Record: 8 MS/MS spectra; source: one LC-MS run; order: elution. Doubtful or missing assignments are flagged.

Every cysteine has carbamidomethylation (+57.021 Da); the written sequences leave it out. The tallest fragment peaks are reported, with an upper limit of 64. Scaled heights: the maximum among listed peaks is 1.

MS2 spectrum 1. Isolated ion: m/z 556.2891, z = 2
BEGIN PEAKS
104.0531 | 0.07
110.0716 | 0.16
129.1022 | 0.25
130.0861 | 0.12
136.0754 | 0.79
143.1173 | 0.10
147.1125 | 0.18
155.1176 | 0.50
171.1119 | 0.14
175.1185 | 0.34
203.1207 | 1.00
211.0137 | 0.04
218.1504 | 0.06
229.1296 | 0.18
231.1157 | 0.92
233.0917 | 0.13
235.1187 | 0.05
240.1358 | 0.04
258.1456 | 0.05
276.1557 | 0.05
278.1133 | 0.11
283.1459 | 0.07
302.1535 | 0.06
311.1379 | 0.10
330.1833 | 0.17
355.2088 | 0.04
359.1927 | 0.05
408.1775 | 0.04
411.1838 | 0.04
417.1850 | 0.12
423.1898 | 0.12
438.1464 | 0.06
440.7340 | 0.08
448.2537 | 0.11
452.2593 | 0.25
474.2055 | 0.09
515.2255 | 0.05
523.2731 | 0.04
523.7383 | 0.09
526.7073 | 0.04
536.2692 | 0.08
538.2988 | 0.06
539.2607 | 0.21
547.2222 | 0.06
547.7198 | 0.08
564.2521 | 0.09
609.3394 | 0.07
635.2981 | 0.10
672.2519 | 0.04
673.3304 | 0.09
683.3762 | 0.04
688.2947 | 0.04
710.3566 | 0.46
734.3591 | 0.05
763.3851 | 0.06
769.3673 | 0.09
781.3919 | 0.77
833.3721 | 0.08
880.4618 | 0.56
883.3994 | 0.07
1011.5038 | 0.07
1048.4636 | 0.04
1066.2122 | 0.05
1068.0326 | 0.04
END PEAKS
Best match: VMVAGSNPHAK via the M+1 peak
Certainty: 0.99
Other candidates: none
Matched intensity: 54%; Taxon: Marchantia polymorpha
Fragment matches: 104.0531 Imm-M, 110.0716 Imm-H, 129.1022 y1-18, 130.0861 y1-17, 143.1173 int VA-28, 147.1125 y1, 171.1119 int VA, 203.1207 a2, 218.1504 y2, 231.1157 b2, 235.1187 int PH, 302.1535 int MVA, 330.1833 b3, 355.2088 y3, 440.7340 y9^2, 452.2593 y4, 710.3566 y7, 763.3851 y8-18, 781.3919 y8, 880.4618 y9, 1011.5038 y10

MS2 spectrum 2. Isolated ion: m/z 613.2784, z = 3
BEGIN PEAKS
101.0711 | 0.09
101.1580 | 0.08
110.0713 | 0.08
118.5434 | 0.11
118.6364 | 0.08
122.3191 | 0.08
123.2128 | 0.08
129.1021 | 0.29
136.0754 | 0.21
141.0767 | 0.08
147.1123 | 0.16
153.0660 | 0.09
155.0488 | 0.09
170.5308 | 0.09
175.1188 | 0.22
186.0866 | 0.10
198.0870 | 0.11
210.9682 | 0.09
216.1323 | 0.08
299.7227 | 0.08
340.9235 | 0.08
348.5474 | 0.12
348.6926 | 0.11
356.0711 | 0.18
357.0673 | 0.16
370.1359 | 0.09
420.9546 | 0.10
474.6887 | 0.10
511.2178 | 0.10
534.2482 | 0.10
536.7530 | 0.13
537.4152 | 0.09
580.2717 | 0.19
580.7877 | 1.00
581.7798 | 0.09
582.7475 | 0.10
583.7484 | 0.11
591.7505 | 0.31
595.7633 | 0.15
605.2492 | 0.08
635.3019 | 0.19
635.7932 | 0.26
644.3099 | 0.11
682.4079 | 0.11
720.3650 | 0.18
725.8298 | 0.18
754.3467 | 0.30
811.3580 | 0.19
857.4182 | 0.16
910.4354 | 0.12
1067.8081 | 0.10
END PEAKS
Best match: GSANGYQSSQHSSVGNTR via the M+1 peak
Certainty: 0.98
Other candidates: none
Matched intensity: 35%
Fragment matches: 101.0711 Imm-Q, 110.0713 Imm-H, 136.0754 Imm-Y, 175.1188 y1, 198.0870 b3-18, 370.1359 b5-17, 536.7530 y10^2, 580.2717 y11^2, 635.3019 y12-18^2, 635.7932 y12-17^2, 644.3099 y12^2, 720.3650 y7, 725.8298 y13^2, 754.3467 y14^2, 811.3580 y15^2, 857.4182 y8

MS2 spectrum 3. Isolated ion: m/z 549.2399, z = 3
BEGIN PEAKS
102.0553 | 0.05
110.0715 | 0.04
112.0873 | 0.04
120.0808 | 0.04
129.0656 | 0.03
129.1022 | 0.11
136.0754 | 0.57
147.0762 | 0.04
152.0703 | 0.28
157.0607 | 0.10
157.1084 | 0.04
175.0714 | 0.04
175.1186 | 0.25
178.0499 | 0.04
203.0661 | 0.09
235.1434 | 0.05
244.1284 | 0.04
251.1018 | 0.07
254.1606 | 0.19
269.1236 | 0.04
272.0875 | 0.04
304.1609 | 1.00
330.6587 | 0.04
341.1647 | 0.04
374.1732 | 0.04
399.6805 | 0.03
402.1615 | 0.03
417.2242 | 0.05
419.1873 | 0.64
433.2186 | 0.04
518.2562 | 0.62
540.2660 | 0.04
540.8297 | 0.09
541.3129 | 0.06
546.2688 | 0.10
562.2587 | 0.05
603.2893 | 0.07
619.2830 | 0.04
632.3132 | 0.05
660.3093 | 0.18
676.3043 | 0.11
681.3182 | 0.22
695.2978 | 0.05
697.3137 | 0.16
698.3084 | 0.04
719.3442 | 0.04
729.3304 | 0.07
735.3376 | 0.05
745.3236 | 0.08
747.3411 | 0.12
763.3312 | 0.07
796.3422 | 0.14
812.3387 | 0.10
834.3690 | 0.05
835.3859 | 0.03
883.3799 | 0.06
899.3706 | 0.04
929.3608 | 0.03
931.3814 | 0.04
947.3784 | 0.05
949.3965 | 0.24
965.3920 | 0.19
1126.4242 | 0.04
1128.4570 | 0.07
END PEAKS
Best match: unidentified

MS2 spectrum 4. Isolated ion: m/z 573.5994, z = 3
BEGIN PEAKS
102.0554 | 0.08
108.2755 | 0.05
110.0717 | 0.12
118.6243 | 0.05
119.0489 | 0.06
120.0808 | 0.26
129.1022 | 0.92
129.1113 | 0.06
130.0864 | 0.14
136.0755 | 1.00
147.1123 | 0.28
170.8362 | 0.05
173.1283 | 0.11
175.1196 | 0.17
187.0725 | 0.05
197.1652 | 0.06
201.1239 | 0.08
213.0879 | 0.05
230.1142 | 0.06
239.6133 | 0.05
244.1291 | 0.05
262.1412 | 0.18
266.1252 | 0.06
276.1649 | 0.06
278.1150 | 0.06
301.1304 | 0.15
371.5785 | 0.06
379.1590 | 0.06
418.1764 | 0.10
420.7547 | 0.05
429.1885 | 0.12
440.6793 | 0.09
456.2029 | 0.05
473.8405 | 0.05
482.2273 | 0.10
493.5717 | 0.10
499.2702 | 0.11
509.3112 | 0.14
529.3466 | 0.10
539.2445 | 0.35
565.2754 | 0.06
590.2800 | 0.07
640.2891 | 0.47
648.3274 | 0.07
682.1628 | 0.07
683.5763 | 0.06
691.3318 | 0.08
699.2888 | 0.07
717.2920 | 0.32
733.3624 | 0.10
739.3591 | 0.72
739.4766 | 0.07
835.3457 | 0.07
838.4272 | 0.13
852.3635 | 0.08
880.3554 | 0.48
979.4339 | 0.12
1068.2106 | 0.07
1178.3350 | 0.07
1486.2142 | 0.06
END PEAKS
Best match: YHQSSNYVVTGGYDK via the M+1 peak
Certainty: 0.99
Other candidates: none
Matched intensity: 71%
Fragment matches: 110.0717 Imm-H, 129.1022 y1-18, 130.0864 y1-17, 136.0755 Imm-Y, 147.1123 y1, 173.1283 int VT-28, 201.1239 int VT, 244.1291 y2-18, 262.1412 y2, 266.1252 int HQ, 278.1150 int NY, 301.1304 b2, 379.1590 int TGGY, 429.1885 b3, 440.6793 b7^2, 482.2273 y4, 539.2445 y5, 590.2800 b10^2, 640.2891 y6, 699.2888 b6-18, 717.2920 b6, 739.3591 y7, 838.4272 y8, 852.3635 a7, 880.3554 b7, 979.4339 b8

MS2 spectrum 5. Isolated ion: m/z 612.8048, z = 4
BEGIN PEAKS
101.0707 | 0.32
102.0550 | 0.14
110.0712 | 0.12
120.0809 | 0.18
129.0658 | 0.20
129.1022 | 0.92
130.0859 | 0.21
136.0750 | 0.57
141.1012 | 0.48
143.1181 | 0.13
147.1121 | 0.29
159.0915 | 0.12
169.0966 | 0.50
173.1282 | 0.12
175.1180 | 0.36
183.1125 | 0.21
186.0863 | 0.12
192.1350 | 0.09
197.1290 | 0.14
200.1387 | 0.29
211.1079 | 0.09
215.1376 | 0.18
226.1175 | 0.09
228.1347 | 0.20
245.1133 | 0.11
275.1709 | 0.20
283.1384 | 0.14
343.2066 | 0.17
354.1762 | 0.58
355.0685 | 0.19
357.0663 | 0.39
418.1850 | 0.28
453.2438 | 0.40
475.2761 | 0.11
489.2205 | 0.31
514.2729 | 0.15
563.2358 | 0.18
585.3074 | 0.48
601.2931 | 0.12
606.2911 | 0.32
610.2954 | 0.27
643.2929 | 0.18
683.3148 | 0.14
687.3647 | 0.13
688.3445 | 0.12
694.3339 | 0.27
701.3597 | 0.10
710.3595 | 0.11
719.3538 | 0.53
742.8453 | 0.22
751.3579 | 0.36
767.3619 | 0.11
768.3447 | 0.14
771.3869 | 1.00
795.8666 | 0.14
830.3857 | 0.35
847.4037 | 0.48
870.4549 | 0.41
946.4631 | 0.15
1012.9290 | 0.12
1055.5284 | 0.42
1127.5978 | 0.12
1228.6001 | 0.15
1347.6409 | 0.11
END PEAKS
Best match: RM(ox)NAPGYADKVPANVQEDNLTK via the M+1 peak
Certainty: 0.90
Other candidates: none
Matched intensity: 42%; Taxon: Marchantia polymorpha
Fragment matches: 101.0707 Imm-Q, 102.0550 Imm-E, 129.1022 y1-18, 130.0859 y1-17, 136.0750 Imm-Y, 147.1121 y1, 226.1175 int APG, 245.1133 b4^2, 283.1384 int NAP, 418.1850 b3, 475.2761 y4, 489.2205 b4, 601.2931 b11-18^2, 606.2911 y11-17^2, 610.2954 b11^2, 643.2929 b6, 694.3339 b13^2, 719.3538 y6, 742.8453 b14-17^2, 751.3579 b14^2, 830.3857 y7-17, 847.4037 y7, 946.4631 y8, 1228.6001 y11

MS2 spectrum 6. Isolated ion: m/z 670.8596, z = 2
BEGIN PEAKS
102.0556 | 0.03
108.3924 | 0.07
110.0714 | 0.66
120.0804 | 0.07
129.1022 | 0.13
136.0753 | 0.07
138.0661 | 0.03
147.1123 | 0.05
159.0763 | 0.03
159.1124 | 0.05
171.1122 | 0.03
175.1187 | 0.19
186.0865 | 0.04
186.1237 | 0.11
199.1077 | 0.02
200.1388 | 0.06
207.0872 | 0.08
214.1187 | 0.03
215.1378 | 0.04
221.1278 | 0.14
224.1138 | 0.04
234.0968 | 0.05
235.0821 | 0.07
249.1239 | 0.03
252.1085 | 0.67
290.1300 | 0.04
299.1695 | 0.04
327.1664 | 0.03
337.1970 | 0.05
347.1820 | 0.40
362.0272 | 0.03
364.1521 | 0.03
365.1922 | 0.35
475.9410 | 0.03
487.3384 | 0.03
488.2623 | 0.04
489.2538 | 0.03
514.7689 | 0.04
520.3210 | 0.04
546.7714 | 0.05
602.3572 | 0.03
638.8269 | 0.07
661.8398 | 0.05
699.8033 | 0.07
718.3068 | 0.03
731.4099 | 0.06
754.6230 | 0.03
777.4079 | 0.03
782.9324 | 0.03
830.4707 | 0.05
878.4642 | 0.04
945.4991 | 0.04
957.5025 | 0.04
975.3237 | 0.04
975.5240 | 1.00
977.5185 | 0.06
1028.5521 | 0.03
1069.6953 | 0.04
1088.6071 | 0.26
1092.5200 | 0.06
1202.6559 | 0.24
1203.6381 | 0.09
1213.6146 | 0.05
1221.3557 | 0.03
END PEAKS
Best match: HNIPTQEFVVR via the M+1 peak
Certainty: 0.99
Other candidates: none
Matched intensity: 67%; Taxon: Marchantia polymorpha
Fragment matches: 102.0556 Imm-E, 110.0714 Imm-H, 120.0804 Imm-F, 171.1122 int PT-28, 175.1187 y1, 199.1077 int PT, 224.1138 a2, 234.0968 b2-18, 235.0821 b2-17, 252.1085 b2, 327.1664 int PTQ, 337.1970 a3, 347.1820 b3-18, 365.1922 b3, 488.2623 y8^2, 520.3210 y4, 661.8398 precursor-17^2, 878.4642 y7, 975.5240 y8, 1088.6071 y9, 1202.6559 y10

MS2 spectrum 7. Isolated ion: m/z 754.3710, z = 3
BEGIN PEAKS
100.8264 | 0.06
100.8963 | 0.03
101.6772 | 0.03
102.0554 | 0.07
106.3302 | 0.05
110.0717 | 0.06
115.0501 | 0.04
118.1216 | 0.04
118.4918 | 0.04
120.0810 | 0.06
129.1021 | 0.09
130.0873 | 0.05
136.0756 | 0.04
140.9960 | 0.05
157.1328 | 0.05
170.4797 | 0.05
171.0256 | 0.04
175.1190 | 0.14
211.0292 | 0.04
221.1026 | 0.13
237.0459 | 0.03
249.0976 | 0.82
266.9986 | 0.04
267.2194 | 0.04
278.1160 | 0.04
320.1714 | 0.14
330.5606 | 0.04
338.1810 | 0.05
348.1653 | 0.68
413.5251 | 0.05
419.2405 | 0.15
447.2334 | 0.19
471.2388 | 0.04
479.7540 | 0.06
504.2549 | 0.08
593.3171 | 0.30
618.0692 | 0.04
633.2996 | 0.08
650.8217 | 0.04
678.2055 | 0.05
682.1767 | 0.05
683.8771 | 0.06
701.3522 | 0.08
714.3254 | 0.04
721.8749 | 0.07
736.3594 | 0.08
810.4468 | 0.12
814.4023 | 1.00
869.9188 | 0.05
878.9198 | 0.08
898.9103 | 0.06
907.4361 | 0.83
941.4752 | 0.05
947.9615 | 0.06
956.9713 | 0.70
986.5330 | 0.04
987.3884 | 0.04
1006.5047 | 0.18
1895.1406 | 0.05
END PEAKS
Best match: unassigned

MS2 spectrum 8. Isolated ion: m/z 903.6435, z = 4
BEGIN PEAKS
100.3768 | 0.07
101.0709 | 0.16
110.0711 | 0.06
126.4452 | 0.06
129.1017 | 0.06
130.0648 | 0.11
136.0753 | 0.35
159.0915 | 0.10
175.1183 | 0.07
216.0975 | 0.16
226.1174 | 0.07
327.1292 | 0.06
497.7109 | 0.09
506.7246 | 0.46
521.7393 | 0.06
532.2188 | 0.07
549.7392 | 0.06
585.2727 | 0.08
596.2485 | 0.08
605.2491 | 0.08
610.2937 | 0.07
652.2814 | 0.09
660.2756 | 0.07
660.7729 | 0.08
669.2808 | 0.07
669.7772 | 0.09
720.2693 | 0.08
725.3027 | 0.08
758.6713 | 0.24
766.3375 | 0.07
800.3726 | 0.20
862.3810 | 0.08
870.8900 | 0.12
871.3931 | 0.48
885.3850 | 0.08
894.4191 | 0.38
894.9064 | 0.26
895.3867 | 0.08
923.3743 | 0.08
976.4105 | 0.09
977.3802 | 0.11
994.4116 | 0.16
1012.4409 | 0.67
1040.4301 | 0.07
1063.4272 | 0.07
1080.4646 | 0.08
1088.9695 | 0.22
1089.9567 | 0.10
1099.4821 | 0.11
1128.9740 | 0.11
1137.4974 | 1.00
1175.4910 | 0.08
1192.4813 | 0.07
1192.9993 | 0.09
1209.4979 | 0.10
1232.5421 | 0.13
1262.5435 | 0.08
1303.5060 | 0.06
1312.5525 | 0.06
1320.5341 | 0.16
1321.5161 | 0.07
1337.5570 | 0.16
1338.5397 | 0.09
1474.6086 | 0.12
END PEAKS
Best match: QGDNHANWASQQPPQYWQGNAGYPDNTGHESR via the M+1 peak
Certainty: 0.90
Other candidates: none
Matched intensity: 71%; Taxon: Marchantia polymorpha
Fragment matches: 101.0709 a1, 110.0711 Imm-H, 136.0753 Imm-Y, 159.0915 Imm-W, 175.1183 y1, 216.0975 int SQ, 226.1174 int QP, 327.1292 int PDN, 497.7109 b9^2, 506.7246 y9^2, 532.2188 b10-18^2, 585.2727 y5, 596.2485 b11-18^2, 605.2491 b11^2, 652.2814 y12^2, 660.2756 b12-18^2, 660.7729 b12-17^2, 669.2808 b12^2, 669.7772 b12^2 isotope, 720.2693 b7-17, 758.6713 y20^3, 766.3375 b14^2, 800.3726 y7, 923.3743 b8, 976.4105 y17^2, 977.3802 b9-17, 994.4116 b9, 1012.4409 y9, 1040.4301 y18^2, 1063.4272 b10-18, 1080.4646 y19-17^2, 1088.9695 y19^2, 1128.9740 y20-17^2, 1137.4974 y20^2, 1175.4910 y10, 1192.4813 b11-17, 1192.9993 y21-17^2, 1209.4979 b11, 1232.5421 y11, 1320.5341 b12-17, 1337.5570 b12, 1474.6086 y14

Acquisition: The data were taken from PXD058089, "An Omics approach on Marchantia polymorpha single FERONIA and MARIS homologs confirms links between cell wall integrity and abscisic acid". Source species: Marchantia polymorpha. Recorded for this sample: run type: fraction series; material: thallus with rhizoids; pooled conditions: Tak-1, Tak-2, Mpfer-1, Mpmri-1; extract: strong cation exchange fractionation; fraction: SCX fraction 8. Proteins were subjected to digestion with trypsin. Tandem mass spectra were obtained on Q Exactive Plus by means of HCD fragmentation.